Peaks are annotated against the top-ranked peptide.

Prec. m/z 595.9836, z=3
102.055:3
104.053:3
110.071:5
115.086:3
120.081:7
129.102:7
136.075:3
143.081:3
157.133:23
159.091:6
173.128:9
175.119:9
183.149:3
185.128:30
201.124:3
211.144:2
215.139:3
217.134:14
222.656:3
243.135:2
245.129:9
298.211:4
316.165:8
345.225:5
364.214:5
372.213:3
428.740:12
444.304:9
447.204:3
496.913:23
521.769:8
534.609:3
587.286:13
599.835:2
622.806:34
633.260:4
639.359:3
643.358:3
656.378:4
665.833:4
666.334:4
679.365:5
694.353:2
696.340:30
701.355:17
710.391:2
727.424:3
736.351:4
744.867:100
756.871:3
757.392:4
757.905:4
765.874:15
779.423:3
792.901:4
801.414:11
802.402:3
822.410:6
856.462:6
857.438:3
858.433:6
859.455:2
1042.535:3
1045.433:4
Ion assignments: y1 (175.119), y3 (444.304), y3++ (222.656), y5 (656.378), y6 (727.424), y6++ (364.214), y7 (856.462), y7++ (428.740), y9 (1042.535), y9++ (521.769), y10++ (587.286), y11++ (622.806), y12++ (696.340), y13++ (744.867), y13+++ (496.913), y14++ (801.414), y14+++ (534.609), b2 (185.128), b3 (298.211), y5-NH3 (639.359), y6-NH3 (710.391), y13-NH3++ (736.351), y14-NH3++ (792.901), a2 (157.133), internal LP-CO (183.149), internal LP (211.144), internal PF-CO (217.134), internal PF (245.129), internal PFA (316.165), internal PFAM (447.204), E immonium (102.055), M immonium (104.053), F immonium (120.081)
Candidate: ALLPFAMADEAPDIRR
Probability correct: 99%
Competing matches: none found
Modifications: none; Calculated monoisotopic mass: 1784.9243 Da; Precursor error: +2.6 ppm; Intensity explained: 73%; Bonds covered: 11 of 15; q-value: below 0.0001; Protein match: Uncharacterized protein (Amuc_1272, B2URL2); Residues: 93-108; Taxon: Akkermansia muciniphila; Precursor neutral mass: 1784.929 Da; Residues whose order the peaks leave open: A1-L2, A8-D9, P12-D13, I14-R15

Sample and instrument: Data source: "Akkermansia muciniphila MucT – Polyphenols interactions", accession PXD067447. Source organism: Akkermansia muciniphila ATCC BAA-835. Sample conditions: strain: MucT (ATCC BAA-835); material: cells; medium: basal medium; treatment: vehicle control; time: 12 h. Enzymatic digestion was performed using trypsin. Fragment spectra were generated by HCD and measured on Orbitrap Exploris 480.